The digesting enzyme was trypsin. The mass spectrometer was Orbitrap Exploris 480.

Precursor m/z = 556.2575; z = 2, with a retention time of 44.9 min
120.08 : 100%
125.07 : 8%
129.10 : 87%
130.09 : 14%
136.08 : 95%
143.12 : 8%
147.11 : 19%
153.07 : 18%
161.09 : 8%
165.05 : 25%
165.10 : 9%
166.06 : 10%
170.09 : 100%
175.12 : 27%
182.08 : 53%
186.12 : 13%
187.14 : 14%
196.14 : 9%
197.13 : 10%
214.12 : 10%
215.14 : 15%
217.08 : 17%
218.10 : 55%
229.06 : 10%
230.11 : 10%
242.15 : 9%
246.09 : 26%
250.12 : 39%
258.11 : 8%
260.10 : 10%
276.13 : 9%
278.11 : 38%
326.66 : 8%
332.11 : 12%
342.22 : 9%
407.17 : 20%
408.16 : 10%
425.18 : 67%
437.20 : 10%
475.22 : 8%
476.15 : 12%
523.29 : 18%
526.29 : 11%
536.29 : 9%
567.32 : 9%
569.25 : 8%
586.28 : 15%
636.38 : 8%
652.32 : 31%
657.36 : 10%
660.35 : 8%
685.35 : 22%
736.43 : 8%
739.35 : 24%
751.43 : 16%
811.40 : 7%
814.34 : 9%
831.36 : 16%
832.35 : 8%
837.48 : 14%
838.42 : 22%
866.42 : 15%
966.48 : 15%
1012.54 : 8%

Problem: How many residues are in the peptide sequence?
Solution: It contains 9 residues.

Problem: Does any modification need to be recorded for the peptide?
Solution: The answer is no.

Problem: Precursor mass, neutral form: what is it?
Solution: The value is 1110.500 Da, the product of (m/z − 1.00728) and 2.

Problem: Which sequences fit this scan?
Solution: NMDDIKNVY
P(correct): 99%

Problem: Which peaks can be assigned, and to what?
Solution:
136.08  immonium Y
182.08  y1
218.10  a2
229.06  b2-NH3
246.09  b2
476.15  b4
523.29  y4
636.38  y5
814.34  b7-NH3
831.36  b7
866.42  y7

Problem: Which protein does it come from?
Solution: Ba1 globin, like (hbba1, A0A8C4DPK7), residues 78 to 86 (shared; other genes: 1).